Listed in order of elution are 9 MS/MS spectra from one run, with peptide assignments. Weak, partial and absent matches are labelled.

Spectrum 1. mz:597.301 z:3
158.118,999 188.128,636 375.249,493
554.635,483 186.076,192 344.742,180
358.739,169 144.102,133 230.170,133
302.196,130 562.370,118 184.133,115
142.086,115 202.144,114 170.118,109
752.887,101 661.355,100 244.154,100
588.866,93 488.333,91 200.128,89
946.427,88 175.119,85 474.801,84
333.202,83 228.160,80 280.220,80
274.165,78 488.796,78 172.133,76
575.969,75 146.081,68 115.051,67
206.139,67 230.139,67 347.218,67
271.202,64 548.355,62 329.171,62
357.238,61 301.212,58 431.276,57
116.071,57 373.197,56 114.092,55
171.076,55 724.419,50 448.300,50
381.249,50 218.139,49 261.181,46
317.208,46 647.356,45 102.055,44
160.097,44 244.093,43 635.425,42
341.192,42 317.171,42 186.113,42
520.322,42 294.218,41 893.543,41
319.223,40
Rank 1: (tmt)-K(tmt)EPYSEEM(ox)M(ox)R (prob. 90%)
Backbone bonds with an ion: 5 of 9
Source protein: Tight junction protein 1 (Tjp1, P39447)
Position in protein: 1005-1014
Order not shown by the fragments: P3-Y4, S5-E7
Labelled peaks:
175.119	y1
294.218	b1²⁺
358.739	b2²⁺
488.796	b4²⁺
661.355	b7²⁺
575.969	parent-CH4SO³⁺
102.055	immonium E
230.170	whole tag

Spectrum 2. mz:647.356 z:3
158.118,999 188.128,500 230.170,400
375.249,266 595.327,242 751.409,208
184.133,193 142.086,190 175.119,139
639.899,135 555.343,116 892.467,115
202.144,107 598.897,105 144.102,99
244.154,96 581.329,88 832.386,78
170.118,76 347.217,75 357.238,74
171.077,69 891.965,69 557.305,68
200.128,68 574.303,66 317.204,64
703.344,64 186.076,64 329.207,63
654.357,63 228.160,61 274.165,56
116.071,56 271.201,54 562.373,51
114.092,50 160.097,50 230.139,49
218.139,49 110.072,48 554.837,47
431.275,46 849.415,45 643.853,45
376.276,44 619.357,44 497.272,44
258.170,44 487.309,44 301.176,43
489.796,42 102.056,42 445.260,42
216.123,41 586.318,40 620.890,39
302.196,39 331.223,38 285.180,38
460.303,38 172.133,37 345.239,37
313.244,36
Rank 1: (tmt)-SQEEEK(tmt)PPPPSTR (prob. 99%)
Backbone bonds with an ion: 9 of 12
Source protein: Alpha-protein kinase 3 (Alpk3, Q924C5)
Position in protein: 451-463
Order not shown by the fragments: P9-T12
Labelled peaks:
175.119	y1
557.305	y5
654.357	y6
751.409	y7
554.837	y8²⁺
619.357	y9²⁺
317.204	b1
445.260	b2
574.303	b3
703.344	b4
832.386	b5
595.327	b6²⁺
643.853	b7²⁺
586.318	b6-H2O²⁺
102.056	immonium E
230.170	whole tag

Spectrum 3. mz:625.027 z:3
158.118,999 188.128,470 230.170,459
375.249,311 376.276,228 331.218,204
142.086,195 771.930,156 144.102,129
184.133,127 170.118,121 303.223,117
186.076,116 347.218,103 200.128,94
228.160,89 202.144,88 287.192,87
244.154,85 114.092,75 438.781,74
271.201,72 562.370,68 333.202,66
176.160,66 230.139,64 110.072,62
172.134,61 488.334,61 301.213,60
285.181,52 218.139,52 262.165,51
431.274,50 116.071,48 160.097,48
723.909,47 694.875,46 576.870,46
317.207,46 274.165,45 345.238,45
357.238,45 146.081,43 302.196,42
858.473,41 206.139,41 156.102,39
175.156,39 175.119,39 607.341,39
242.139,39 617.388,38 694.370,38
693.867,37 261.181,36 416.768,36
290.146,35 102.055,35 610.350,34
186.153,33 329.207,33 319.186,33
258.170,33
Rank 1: (tmt)-TPPK(tmt)EEQNDK(tmt) (prob. 60%); alternatively none of these (prob. 40%)
Labelled peaks:
376.276	y1
771.930	y9²⁺
331.218	b1
303.223	a1
102.055	immonium E
230.170	whole tag

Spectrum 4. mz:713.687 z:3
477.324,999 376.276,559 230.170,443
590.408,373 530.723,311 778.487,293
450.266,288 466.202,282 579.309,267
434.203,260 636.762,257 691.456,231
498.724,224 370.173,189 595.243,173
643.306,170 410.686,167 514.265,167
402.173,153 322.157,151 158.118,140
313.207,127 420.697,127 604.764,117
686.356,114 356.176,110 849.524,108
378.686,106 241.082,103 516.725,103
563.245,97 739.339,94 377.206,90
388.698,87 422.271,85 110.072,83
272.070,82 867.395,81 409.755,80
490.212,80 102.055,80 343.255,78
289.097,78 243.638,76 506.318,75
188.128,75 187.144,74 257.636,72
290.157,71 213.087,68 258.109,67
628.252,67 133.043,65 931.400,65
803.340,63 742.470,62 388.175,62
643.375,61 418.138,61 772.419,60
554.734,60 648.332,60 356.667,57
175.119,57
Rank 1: (tmt)-M(ox)HEC(cam)QEETASTLTK(tmt) (prob. 99%)
Backbone bonds with an ion: 13 of 13
Source protein: Xin actin-binding repeat-containing protein 2 (Xirp2, Q4U4S6)
Position in protein: 440-453
Order not shown by the fragments: none
Labelled peaks:
376.276	y1
477.324	y2
590.408	y3
691.456	y4
778.487	y5
849.524	y6
377.206	b1
514.265	b2
257.636	b2²⁺
643.306	b3
322.157	b3²⁺
803.340	b4
402.173	b4²⁺
931.400	b5
466.202	b5²⁺
530.723	b6²⁺
595.243	b7²⁺
450.266	b2-CH4SO
579.309	b3-CH4SO
739.339	b4-CH4SO
867.395	b5-CH4SO
636.762	b8-H2O²⁺
258.109	internal QE
289.097	internal C(cam)Q
418.138	internal EC(cam)Q
102.055	immonium E
110.072	immonium H
133.043	immonium C(cam)
230.170	whole tag

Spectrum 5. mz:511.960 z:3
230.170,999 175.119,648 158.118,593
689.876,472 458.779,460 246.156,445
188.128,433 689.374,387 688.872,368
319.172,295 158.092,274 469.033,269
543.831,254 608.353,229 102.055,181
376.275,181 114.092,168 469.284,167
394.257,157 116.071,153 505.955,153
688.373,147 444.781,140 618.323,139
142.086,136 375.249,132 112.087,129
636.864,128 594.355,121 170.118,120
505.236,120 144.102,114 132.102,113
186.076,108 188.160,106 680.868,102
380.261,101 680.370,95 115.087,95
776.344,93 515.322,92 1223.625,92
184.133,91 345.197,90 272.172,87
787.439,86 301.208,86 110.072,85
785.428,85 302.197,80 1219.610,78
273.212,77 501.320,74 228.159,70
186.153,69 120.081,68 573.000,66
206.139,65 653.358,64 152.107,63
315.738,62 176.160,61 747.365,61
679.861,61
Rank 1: (tmt)-AK(tmt)EELGEGSR (prob. 99%)
Backbone bonds with an ion: 8 of 9
Source protein: Trimeric intracellular cation channel type A (Tmem38a, Q3TMP8)
Position in protein: 281-290
Order not shown by the fragments: K2-E3
Labelled peaks:
175.119	y1
319.172	y3
505.236	y5
618.323	y6
747.365	y7
301.208	b1
394.257	b3²⁺
458.779	b4²⁺
515.322	b5²⁺
543.831	b6²⁺
608.353	b7²⁺
636.864	b8²⁺
158.092	y1-NH3
273.212	a1
505.955	parent-H2O³⁺
102.055	immonium E
112.087	immonium R-NH3
230.170	whole tag

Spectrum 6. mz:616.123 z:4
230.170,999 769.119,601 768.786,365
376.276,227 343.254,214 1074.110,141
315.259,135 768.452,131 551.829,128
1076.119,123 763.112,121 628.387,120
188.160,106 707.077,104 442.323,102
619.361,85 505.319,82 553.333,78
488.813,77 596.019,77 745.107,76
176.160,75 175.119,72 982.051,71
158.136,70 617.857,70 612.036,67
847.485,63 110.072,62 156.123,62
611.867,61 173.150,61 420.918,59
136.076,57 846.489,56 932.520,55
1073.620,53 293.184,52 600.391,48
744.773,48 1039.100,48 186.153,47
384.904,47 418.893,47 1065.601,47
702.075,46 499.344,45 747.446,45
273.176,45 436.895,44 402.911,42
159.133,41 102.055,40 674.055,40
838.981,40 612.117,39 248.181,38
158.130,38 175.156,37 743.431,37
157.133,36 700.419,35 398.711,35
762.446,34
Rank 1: (tmt)-LVGEIK(tmt)EEEK(tmt)NEK(tmt) (prob. 99%)
Backbone bonds with an ion: 10 of 12
Source protein: Protein SGT1 homolog (Sugt1, Q9CX34)
Position in protein: 261-273
Order not shown by the fragments: I5-E7
Labelled peaks:
376.276	y1
505.319	y2
619.361	y3
488.813	y4²⁺
553.333	y5²⁺
617.857	y6²⁺
612.036	y9³⁺
674.055	y11³⁺
707.077	y12³⁺
343.254	b1
442.323	b2
499.344	b3
628.387	b4
743.431	b9²⁺
315.259	a1
600.391	a4
611.867	parent-NH3⁴⁺
102.055	immonium E
230.170	whole tag
612.117	parent-NH3⁴⁺+i

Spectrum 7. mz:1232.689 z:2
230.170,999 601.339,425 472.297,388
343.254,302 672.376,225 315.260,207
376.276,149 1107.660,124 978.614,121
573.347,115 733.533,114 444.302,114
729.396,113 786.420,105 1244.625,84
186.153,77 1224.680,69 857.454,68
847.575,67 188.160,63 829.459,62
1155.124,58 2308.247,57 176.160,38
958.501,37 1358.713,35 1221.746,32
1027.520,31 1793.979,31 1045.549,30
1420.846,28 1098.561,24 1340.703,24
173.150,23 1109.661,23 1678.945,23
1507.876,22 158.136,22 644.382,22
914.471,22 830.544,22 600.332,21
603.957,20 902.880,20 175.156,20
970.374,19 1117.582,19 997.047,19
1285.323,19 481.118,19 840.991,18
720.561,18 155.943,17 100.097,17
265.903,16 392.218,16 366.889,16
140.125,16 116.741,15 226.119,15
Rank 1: (tmt)-LEEAGGATSAQIEMNK(tmt)K(tmt) (prob. 99%)
Backbone bonds with an ion: 14 of 16
Order not shown by the fragments: S9-Q11
Labelled peaks:
376.276	y1
733.533	y2
847.575	y3
978.614	y4
1107.660	y5
1678.945	y11
997.047	y15²⁺
343.254	b1
472.297	b2
601.339	b3
672.376	b4
729.396	b5
786.420	b6
857.454	b7
958.501	b8
1244.625	b11
830.544	y3-NH3
1027.520	b9-H2O
1098.561	b10-H2O
1340.703	b12-NH3
315.260	a1
444.302	a2
573.347	a3
644.382	a4
829.459	a7
230.170	whole tag

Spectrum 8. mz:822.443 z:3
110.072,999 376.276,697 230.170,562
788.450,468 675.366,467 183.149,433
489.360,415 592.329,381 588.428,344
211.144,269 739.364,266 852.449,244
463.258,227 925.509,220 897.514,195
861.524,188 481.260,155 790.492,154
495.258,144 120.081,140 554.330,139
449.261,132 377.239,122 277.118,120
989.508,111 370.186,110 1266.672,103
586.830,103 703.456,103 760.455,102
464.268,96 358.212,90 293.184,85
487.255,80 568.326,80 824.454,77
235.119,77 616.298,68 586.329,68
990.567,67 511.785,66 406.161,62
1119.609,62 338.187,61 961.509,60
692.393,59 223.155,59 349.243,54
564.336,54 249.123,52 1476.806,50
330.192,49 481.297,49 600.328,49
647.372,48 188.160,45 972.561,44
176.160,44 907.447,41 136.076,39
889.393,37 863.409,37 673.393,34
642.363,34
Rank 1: (tmt)-FSQM(ox)LHPIFEEASDVIK(tmt) (prob. 99%)
Backbone bonds with an ion: 15 of 16
Source protein: Endoplasmic reticulum resident protein 44 (Erp44, Q9D1Q6)
Position in protein: 60-76
Order not shown by the fragments: P7-I8
Labelled peaks:
376.276	y1
489.360	y2
588.428	y3
703.456	y4
790.492	y5
861.524	y6
990.567	y7
1119.609	y8
1266.672	y9
1476.806	y11
377.239	b1
464.268	b2
592.329	b3
739.364	b4
852.449	b5
989.508	b6
495.258	b6²⁺
600.328	b8²⁺
972.561	y7-H2O
675.366	b4-CH4SO
788.450	b5-CH4SO
925.509	b6-CH4SO
349.243	a1
564.336	a3
824.454	a5
961.509	a6
183.149	internal PI-CO
211.144	internal PI
235.119	internal HP
249.123	internal FE-CO
277.118	internal FE
358.212	internal PIF
406.161	internal FEE
487.255	internal PIFE
616.298	internal PIFEE
110.072	immonium H
120.081	immonium F
230.170	whole tag

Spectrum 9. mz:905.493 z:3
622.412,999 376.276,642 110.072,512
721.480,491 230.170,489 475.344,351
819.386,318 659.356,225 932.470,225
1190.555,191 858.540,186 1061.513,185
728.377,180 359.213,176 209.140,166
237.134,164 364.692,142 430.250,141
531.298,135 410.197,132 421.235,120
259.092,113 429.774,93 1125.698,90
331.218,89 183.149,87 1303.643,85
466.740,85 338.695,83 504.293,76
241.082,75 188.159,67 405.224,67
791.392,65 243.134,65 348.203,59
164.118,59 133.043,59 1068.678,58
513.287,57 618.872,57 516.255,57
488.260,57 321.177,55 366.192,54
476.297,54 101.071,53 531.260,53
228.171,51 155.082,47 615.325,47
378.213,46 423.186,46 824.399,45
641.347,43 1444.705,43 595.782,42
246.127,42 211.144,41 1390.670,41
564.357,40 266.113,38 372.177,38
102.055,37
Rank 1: (tmt)-EATQC(cam)IEELSAQGPLHVFVK(tmt) (prob. 99%)
Backbone bonds with an ion: 17 of 19
Source protein: Eukaryotic translation initiation factor 4 gamma 3 (Eif4g3, Q80XI3)
Position in protein: 1235-1254
Order not shown by the fragments: A11-Q12, P14-L15
Labelled peaks:
376.276	y1
475.344	y2
622.412	y3
721.480	y4
858.540	y5
429.774	y5²⁺
1068.678	y7
1125.698	y8
359.213	b1
430.250	b2
531.298	b3
659.356	b4
819.386	b5
932.470	b6
1061.513	b7
1190.555	b8
1303.643	b9
1390.670	b10
618.872	y9-NH3²⁺
513.287	b3-H2O
641.347	b4-H2O
331.218	a1
791.392	a5
155.082	internal GP
183.149	internal PL-CO
209.140	internal HV-CO
211.144	internal PL
237.134	internal HV
241.082	internal EE-H2O
243.134	internal IE
259.092	internal EE
348.203	internal PLH
372.177	internal IEE
405.224	internal GPLH
101.071	immonium Q
102.055	immonium E
110.072	immonium H
133.043	immonium C(cam)
230.170	whole tag

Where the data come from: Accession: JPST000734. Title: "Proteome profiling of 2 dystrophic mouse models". Sampled organism(s): Mus musculus. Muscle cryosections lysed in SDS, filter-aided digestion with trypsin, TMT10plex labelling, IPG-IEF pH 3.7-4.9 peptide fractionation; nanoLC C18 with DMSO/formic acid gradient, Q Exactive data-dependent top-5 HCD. Sample conditions: strain: C57BL/6 background; material: tibialis anterior muscle; health: mixed: healthy and Duchenne muscular dystrophy models; multiplexed genotypes: wild type, mdx, mdx52 (3 mice each); fraction: IEF fraction 68. The protease here was trypsin. Instrument used: Q Exactive. Fragmentation used: HCD.